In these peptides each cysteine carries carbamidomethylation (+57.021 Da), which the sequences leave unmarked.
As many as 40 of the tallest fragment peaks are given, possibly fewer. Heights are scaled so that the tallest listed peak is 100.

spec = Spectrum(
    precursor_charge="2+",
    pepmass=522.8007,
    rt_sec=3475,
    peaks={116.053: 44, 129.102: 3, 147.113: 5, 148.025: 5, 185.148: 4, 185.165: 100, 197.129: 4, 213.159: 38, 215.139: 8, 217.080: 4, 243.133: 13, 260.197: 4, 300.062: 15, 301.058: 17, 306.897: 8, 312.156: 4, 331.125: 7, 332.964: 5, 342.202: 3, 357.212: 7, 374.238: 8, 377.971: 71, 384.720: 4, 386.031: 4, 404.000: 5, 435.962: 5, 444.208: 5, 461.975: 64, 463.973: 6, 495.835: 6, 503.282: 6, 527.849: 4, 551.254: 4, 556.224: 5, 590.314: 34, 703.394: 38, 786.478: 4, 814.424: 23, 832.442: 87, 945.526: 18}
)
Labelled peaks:
a2 185.165
y7 832.442
b2 213.159
y6 703.394
y5 590.314
y7-H2O 814.424
y8 945.526
internal-LE 243.133
internal-LE-CO 215.139
y3 374.238
internal-SEN 331.125
y3-NH3 357.212
y4 503.282
internal-LSEN 444.208
y1 147.113
y2 260.197
internal-SE 217.080
b3 342.202
y1-H2O 129.102
Top candidate: VLELSENLK
How sure: 99%
Close rivals: none
Mods: none
Formula: C46H81N11O16
Monoisotopic mass: 1043.5863 Da
Explained intensity: 59%
Bonds covered: 8 of 8
From protein: CMP-N-acetylneuraminate-beta-galactosamide-alpha-2,3-sialyltransferase 1 (ST3GAL1, Q11201)
Position in protein: 43-51
Species: Homo sapiens
Observed mass: 1043.587 Da
Order taken from the database: none

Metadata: The sample analysed here came from Homo sapiens. Fragmentation by HCD.